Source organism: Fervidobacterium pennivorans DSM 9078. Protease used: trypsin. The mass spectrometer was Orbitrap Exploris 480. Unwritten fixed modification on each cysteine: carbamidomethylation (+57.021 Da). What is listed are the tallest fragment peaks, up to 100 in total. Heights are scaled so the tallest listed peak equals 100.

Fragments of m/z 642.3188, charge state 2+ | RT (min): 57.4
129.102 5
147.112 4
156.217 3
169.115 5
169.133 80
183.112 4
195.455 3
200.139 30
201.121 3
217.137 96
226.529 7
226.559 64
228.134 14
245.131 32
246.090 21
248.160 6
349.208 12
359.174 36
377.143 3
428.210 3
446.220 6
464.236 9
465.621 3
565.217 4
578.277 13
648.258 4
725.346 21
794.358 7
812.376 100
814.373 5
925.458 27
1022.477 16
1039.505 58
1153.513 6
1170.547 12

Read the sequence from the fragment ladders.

The neutral mass of the precursor (m/z 642.3188, 2+) is 1282.623 Da.

y ladder (C-terminus first), start = water + proton (19.018):
y1 147.112: +128.094 = K
y2 248.160: +101.048 = T
y3 349.208: +101.048 = T
y4 464.236: +115.028 = D
y5 578.277: +114.041 = N
y6 725.346: +147.069 = F
y7 812.376: +87.030 = S
y8 925.458: +113.082 = L/I
y9 1039.505: +114.047 = N
y10 1170.547: +131.042 = M
The gap from the last y ion to the whole peptide (MH+) is 113.08, which corresponds to L/I

b series, read from the N-terminus, beginning at a proton (1.007):
b2 245.131: +244.124 = perhaps F + P, or L/I + M (order unknown)
b3 359.174: +114.043 = N

The spectrum is assigned to IMNISFNDTTK, calculated mass 1282.623 Da. Telling L from I takes more than these masses.

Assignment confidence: secure
Matched peaks:
y1-H2O: 129.102
y1: 147.112
int(IS-H2O): 183.112
int(NI-CO): 200.139
int(IS): 201.121
a2: 217.137
int(NI): 228.134
b2: 245.131
int(MN): 246.090
y2: 248.160
y3: 349.208
b3: 359.174
int(FND): 377.143
y4-H2O: 446.220
y4: 464.236
y5: 578.277
y6: 725.346
y7: 812.376
y8: 925.458
y9-NH3: 1022.477
y9: 1039.505
y10-NH3: 1153.513
y10: 1170.547